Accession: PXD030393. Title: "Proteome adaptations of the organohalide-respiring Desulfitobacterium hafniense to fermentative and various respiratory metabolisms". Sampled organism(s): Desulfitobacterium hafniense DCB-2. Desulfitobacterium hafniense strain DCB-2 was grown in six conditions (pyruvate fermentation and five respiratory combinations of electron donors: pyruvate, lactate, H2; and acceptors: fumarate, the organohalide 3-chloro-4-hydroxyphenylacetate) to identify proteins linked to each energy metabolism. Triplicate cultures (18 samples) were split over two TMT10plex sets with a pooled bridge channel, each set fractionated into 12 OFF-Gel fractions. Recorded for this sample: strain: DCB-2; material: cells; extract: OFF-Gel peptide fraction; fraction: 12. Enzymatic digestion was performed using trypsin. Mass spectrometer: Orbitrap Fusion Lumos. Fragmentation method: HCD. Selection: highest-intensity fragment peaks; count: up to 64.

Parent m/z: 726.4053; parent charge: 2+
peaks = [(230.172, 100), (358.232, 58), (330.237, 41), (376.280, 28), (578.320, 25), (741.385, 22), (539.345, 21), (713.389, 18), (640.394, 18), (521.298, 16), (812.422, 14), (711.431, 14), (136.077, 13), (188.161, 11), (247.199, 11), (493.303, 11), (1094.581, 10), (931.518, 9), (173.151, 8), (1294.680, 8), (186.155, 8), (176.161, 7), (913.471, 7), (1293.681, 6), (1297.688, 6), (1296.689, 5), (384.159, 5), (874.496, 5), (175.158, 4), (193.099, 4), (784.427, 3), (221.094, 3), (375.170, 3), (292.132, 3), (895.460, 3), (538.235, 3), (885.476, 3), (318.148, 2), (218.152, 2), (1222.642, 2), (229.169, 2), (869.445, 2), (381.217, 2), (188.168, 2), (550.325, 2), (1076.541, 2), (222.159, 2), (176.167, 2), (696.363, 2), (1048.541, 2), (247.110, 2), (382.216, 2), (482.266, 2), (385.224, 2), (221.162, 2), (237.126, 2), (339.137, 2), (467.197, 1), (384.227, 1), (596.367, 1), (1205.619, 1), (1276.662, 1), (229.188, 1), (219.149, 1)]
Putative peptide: [TMT6plex]-QYGYATYK[TMT6plex] [99%]
Mass error: +6.8 ppm
Intensity explained: 79%
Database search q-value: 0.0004
Protein's organism: Desulfitobacterium hafniense
Interpreted peaks: 136.077 [immonium Y], 193.099 [int(YG-CO)], 221.094 [int(YG)], 230.172 [tag ion], 292.132 [int(GYA)], 330.237 [a1], 358.232 [b1], 376.280 [y1], 384.159 [int(YGY)], 493.303 [a2], 521.298 [b2], 539.345 [y2], 550.325 [a3], 578.320 [b3], 640.394 [y3], 711.431 [y4], 713.389 [a4], 741.385 [b4], 784.427 [a5], 812.422 [b5], 874.496 [y5], 885.476 [a6], 895.460 [b6-H2O], 913.471 [b6], 931.518 [y6], 1048.541 [a7], 1076.541 [b7], 1094.581 [y7]